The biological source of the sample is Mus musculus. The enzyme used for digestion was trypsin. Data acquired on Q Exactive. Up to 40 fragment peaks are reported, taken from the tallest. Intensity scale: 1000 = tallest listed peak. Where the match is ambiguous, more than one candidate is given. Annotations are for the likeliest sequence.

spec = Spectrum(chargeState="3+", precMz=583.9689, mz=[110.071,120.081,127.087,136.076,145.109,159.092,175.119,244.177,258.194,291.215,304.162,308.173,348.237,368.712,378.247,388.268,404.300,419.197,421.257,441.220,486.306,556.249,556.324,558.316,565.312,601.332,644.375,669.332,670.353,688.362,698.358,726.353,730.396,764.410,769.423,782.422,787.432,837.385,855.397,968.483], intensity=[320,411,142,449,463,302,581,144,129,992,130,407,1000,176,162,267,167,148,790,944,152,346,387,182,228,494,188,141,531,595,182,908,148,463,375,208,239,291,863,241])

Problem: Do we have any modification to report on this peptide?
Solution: Yep: an iTRAQ 4-plex tag on the N-terminus.

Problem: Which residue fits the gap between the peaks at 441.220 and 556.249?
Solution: A difference of 115.029 is observed; it matches aspartate (D), residue mass 115.027.

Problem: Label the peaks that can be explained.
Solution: 175.119 is y1+ +R; 304.162 is y2+ +E; 441.220 is y3+ +H; 556.249 is y4+ +D; 669.332 is y5+ +L; 726.353 is y6+ +G; 855.397 is y7+ +E; 968.483 is y8+ +I; 308.173 is b1+ +[iTRAQ4plex]-Y; 421.257 is b2+ +I; 782.422 is b5+ +YPT; 837.385 is y7-H2O+; 419.197 is y7-H2O++; 764.410 is b5-H2O+; 556.324 is a3+; 110.071 is Imm-H; 136.076 is Imm-Y; 145.109 is intact tag

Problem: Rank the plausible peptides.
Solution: [iTRAQ4plex]-YIYPTIEGLDHER
Match confidence: very high

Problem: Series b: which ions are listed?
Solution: b1, b2 and b5.

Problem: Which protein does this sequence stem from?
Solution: Neuroblastoma amplified sequence (Nbas, E9Q411), residues 1731 to 1743.